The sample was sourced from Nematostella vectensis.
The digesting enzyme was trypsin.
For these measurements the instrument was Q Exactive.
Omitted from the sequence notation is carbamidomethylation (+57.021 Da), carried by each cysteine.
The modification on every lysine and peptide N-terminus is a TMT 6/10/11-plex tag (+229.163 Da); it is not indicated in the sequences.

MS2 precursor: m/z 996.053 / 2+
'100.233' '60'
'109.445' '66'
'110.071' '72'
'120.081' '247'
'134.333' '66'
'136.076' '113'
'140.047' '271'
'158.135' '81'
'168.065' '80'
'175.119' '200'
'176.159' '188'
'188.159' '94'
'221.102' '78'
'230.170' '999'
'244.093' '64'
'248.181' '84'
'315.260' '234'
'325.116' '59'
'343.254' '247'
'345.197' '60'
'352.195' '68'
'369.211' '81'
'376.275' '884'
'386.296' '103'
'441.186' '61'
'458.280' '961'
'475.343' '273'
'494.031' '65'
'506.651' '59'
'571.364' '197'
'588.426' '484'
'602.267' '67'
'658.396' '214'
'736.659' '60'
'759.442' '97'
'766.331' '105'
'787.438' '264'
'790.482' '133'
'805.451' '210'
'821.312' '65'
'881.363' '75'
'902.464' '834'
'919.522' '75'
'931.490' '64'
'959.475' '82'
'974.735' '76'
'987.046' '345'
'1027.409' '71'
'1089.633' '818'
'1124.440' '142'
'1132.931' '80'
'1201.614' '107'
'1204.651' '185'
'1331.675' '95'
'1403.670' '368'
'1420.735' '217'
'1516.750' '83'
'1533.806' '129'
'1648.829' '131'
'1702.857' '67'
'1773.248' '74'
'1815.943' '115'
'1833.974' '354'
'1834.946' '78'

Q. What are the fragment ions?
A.
230.170	cleaved tag
315.260	a1
343.254	b1
376.275	y1
458.280	b2
475.343	y2
571.364	b3
588.426	y3
658.396	b4
759.442	a5
787.438	b5
790.482	y5
902.464	b6
919.522	y6
987.046	precursor-H2O^2
1089.633	y8
1201.614	b9
1204.651	y9
1403.670	b11
1420.735	y11
1516.750	b12
1533.806	y12
1648.829	y13

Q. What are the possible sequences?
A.
1. LDISEN(deam)GLESDLVK [99%]

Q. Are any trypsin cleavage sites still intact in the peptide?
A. It has none.

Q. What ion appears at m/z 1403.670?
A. It is b11 at m/z 1403.670: the first 11 residues (LDISENGLESD), charge 1+.

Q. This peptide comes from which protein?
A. Uncharacterized protein (NEMVEDRAFT_v1g81393, A7RHG4), residues 74 to 87.

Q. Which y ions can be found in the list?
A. y1, y2, y3, y5, y6, y8, y9, y11, y12 and y13.